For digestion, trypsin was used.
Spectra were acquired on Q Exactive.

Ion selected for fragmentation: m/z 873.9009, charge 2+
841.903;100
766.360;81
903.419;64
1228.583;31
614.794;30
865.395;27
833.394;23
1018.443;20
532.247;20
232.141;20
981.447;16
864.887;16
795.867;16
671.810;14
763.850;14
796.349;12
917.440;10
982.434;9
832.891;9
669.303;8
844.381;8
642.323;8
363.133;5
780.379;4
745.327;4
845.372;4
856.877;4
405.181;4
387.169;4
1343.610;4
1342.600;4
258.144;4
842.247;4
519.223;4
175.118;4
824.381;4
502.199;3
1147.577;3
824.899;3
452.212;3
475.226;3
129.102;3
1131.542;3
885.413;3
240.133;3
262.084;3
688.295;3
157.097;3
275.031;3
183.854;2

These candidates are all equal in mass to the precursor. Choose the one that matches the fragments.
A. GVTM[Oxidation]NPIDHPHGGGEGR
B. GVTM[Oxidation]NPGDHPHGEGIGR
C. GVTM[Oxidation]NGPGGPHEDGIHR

The answer is A, GVTM[Oxidation]NPIDHPHGGGEGR. b and y ions that find a matching peak: 21 for A, 13 for B and 11 for C.

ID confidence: almost certain, 99%
Peaks accounted for: precursor-CH4SO++ 841.903, y8 766.360, y9 903.419, y12 1228.583, y12++ 614.794, precursor-NH3++ 865.395, y10 1018.443, y6 532.247, y2 232.141, b9 981.447, precursor-H2O++ 864.887, y15++ 795.867, y13++ 671.810, y7 669.303, b8 844.381, int(TM[Oxidation]N) 363.133, y14++ 745.327, b4 405.181, b4-H2O 387.169, b3 258.144, b5 519.223, y1 175.118, b5-NH3 502.199, y9++ 452.212, y5 475.226, a2 129.102, y11 1131.542, y9-H2O 885.413, b3-H2O 240.133, int(M[Oxidation]N) 262.084, b2 157.097